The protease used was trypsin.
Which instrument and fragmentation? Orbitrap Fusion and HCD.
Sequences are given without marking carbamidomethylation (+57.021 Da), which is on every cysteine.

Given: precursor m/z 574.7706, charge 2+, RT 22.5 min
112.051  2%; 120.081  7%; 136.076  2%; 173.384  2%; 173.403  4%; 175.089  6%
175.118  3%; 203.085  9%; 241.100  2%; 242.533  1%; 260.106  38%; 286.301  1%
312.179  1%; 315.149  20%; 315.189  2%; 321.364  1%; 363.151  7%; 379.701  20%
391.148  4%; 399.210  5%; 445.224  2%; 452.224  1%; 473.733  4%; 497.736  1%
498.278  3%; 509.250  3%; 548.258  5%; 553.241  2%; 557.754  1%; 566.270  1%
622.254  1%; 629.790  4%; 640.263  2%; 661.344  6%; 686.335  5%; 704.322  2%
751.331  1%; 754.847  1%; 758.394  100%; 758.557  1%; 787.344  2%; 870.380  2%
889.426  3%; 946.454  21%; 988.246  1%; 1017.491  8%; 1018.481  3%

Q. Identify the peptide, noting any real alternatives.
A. MAGMPYVSHR
P(correct): 0.99
Not ruled out: -

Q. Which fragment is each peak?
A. y1 = 175.118, y2 = 312.179, y3 = 399.210, y4 = 498.278, y5 = 661.344, y6 = 758.394, y6++ = 379.701, y7 = 889.426, y7++ = 445.224, y8 = 946.454, y8++ = 473.733, y9 = 1017.491, y9++ = 509.250, b2 = 203.085, b3 = 260.106, b4 = 391.148, a2 = 175.089, a4 = 363.151, immonium Y = 136.076

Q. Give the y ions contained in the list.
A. y1, y2, y3, y4, y5, y6, y7, y8 and y9.

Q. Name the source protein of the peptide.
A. Small ribosomal subunit protein uS2 (rpsB, A0A0D8FWS9), residues 89 to 98.

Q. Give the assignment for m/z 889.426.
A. m/z 889.426 is due to y7, that is, the last 7 residues (MPYVSHR), charge 1+.